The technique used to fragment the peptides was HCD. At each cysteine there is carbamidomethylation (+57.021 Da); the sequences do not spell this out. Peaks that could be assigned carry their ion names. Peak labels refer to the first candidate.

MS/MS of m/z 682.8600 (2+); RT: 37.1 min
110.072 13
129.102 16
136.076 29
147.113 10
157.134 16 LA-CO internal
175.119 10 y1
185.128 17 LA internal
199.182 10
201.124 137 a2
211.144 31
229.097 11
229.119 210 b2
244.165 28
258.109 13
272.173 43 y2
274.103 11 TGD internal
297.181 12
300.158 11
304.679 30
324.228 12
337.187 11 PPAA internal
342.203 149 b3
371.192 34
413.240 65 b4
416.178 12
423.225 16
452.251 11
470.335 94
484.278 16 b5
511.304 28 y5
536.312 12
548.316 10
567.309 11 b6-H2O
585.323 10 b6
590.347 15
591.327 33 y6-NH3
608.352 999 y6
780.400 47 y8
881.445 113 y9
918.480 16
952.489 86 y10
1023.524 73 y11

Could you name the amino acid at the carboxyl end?
R, that is, arginine.

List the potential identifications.
DLLAATGDPPAAPR
Certainty: high, 90%